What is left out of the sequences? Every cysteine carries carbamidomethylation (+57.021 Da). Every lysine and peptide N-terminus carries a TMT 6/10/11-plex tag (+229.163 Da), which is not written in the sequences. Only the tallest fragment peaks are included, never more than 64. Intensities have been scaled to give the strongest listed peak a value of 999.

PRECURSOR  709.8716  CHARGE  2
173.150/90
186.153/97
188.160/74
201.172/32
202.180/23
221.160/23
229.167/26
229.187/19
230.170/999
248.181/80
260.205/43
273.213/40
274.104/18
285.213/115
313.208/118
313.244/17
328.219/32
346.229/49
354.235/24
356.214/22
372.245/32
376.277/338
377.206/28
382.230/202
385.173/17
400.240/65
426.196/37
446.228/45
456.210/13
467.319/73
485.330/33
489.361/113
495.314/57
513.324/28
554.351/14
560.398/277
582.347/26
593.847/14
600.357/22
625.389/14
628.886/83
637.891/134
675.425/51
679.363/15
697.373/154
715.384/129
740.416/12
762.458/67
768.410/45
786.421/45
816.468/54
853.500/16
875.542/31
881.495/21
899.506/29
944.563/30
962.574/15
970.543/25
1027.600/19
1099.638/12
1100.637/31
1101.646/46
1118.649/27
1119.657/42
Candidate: M(+15.99)S(+79.97)LSDALK
Conf.: 99%
Modifications: oxidation on M1 and phosphorylation on S2
Molecular formula: C52[13C]8H106N11[15N]2O21PS
Backbone bonds with an ion: 7 of 7
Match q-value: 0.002
Protein's organism: Homo sapiens
Neutral mass: 1417.729 Da
Termini: one end was not made by the enzyme
Fragment matches: 376.277 [y1 +K]; 489.361 [y2 +L]; 560.398 [y3 +A]; 675.425 [y4 +D]; 762.458 [y5 +S]; 875.542 [y6 +L]; 377.206 [b1 +M(+15.99)]; 944.563 [y7-H3PO4]; 446.228 [b2-H3PO4]; 274.104 [int(SDA)]; 230.170 [tag ion]

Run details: Sample: Homo sapiens. The study asks how the orphan receptor GPR146 shapes protein abundance and phosphorylation signalling in human SGBS preadipocytes. Control and GPR146 knockdown cells (three replicates each) were multiplexed with TMT6plex and analysed as total proteome input and as TiO2-enriched phosphopeptides, each fractionated by high-pH reversed phase. Sample details: strain: SGBS; material: preadipocyte cells; extract: TiO2-enriched phosphopeptides; multiplexed conditions: control and GPR146 knockdown, 3 replicates each. Protein cleavage by trypsin. Precursors were fragmented using HCD; instrument: Orbitrap Fusion Lumos.